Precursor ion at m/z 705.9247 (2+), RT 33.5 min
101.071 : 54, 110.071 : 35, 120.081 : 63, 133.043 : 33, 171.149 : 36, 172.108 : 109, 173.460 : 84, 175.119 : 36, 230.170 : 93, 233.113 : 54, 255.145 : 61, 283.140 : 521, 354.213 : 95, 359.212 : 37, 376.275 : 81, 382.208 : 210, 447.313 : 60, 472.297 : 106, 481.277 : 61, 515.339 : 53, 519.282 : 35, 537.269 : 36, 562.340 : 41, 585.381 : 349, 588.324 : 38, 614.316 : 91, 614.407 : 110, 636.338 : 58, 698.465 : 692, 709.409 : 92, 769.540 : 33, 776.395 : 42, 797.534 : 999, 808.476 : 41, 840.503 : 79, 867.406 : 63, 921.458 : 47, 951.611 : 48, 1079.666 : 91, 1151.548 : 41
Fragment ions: immonium Q = 101.071 | intact tag = 230.170 | y2 = 233.113 | int. PGQ = 283.140 | b1 = 359.212 | int. VPGQ = 382.208 | b2 = 472.297 | int. PGQVV = 481.277 | b3 = 585.381 | y6 = 614.316 | b4 = 698.465 | a5 = 769.540 | b5 = 797.534 | b7 = 951.611 | b8 = 1079.666
Top hit: [TMT6plex]-ELLIVPGQVVD (99%)
Share of listed intensity explained: 70%
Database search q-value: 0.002
Protein match: Polyunsaturated fatty acid lipoxygenase ALOX15B (ALOX15B, O15296)
Position in protein: 418-428
Neutral mass: 1409.835 Da
Cleavage: one end was not made by the enzyme
Stretches of unproven order: P6-G7, V10-D11

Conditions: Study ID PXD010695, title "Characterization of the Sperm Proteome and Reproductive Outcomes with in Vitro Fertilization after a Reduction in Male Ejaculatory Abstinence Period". Sample from Homo sapiens. Conditions of this sample: material: sperm from semen; clinical group: normal. Digest: trypsin. Instrument: Orbitrap Fusion (fragmentation by HCD).